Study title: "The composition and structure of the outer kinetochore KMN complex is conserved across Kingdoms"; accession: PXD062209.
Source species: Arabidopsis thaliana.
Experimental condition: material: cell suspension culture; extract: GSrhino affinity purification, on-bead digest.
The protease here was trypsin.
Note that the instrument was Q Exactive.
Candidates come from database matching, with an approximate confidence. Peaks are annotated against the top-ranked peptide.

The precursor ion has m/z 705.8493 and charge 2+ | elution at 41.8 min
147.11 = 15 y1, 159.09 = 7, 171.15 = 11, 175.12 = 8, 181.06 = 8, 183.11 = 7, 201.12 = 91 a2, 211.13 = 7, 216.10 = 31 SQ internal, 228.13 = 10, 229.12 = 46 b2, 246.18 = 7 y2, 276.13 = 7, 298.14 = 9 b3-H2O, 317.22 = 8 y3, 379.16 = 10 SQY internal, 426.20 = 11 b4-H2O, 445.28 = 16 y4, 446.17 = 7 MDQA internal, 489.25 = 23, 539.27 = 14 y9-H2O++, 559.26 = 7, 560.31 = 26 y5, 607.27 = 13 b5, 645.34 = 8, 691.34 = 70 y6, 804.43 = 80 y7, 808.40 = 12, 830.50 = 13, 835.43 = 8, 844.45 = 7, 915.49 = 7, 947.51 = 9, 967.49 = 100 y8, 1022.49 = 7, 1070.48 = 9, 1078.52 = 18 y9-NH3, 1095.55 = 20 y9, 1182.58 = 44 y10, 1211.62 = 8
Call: DLSQYLMDQAVK (confidence 99%)
Chemical formula: C61H99N15O21S
Calculated mass: 1409.6861 Da
Precursor error: -1.4 ppm
Intensity explained: 78%
Residues the ladder does not order: D1-L2